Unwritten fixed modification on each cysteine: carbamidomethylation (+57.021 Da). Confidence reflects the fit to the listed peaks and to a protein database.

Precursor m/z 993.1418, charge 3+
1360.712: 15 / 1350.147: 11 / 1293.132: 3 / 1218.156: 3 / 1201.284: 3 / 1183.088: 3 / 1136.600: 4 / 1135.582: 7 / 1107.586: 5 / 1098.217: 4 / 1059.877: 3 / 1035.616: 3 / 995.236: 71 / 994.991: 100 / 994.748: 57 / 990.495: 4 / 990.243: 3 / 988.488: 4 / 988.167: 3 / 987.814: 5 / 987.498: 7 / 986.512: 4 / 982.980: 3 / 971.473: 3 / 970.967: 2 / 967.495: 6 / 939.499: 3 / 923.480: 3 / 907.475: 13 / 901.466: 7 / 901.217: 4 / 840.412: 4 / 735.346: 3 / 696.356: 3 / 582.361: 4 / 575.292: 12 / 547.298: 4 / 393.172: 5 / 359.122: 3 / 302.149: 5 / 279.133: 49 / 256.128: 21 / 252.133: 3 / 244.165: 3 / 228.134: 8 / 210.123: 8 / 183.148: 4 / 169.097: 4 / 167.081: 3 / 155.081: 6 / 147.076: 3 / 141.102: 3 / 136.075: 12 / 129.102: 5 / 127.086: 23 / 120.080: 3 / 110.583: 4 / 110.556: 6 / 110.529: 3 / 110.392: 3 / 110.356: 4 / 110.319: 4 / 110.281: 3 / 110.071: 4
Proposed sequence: RPSYAPPPTPAPATQM(ox)PSTPGFVGYNPY, probability 90%
Bonds covered: 8 of 27; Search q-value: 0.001; Precursor neutral mass: 2976.404 Da; Stretches of unproven order: R1-A5, P6-T9, P10-A11, P12-M16, P17-T19, P20-V23, G24-Y25, P27-Y28
Identified fragments:
1360.712: 15 "unknown" / 1350.147: 11 "b26^2" / 1293.132: 3 "b25^2" / 1218.156: 3 "unknown" / 1201.284: 3 "unknown" / 1183.088: 3 "b23^2" / 1136.600: 4 "unknown" / 1135.582: 7 "b11" / 1107.586: 5 "a11" / 1098.217: 4 "unknown" / 1059.877: 3 "unknown" / 1035.616: 3 "unknown" / 995.236: 71 "unknown" / 994.991: 100 "unknown" / 994.748: 57 "unknown" / 990.495: 4 "unknown" / 990.243: 3 "unknown" / 988.488: 4 "unknown" / 988.167: 3 "unknown" / 987.814: 5 "unknown" / 987.498: 7 "unknown" / 986.512: 4 "unknown" / 982.980: 3 "b19^2" / 971.473: 3 "unknown" / 970.967: 2 "unknown" / 967.495: 6 "b9" / 939.499: 3 "a9" / 923.480: 3 "unknown" / 907.475: 13 "unknown" / 901.466: 7 "unknown" / 901.217: 4 "unknown" / 840.412: 4 "b16^2" / 735.346: 3 "unknown" / 696.356: 3 "unknown" / 582.361: 4 "unknown" / 575.292: 12 "b5" / 547.298: 4 "a5" / 393.172: 5 "y3" / 359.122: 3 "unknown" / 302.149: 5 "unknown" / 279.133: 49 "y2" / 256.128: 21 "unknown" / 252.133: 3 "unknown" / 244.165: 3 "unknown" / 228.134: 8 "unknown" / 210.123: 8 "unknown" / 183.148: 4 "unknown" / 169.097: 4 "unknown" / 167.081: 3 "unknown" / 155.081: 6 "unknown" / 147.076: 3 "unknown" / 141.102: 3 "unknown" / 136.075: 12 "imm. Y" / 129.102: 5 "unknown" / 127.086: 23 "unknown" / 120.080: 3 "imm. F" / 110.583: 4 "unknown" / 110.556: 6 "unknown" / 110.529: 3 "unknown" / 110.392: 3 "unknown" / 110.356: 4 "unknown" / 110.319: 4 "unknown" / 110.281: 3 "unknown" / 110.071: 4 "unknown"

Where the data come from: Species of origin: Homo sapiens. Sample details: strain: Expi293F; material: purified recombinant PBAF complex bound to acetylated nucleosome; treatment: DSS cross-linking with ADP-BeF3. Digestion enzyme: trypsin. Fragmentation by HCD; spectra measured on Q Exactive.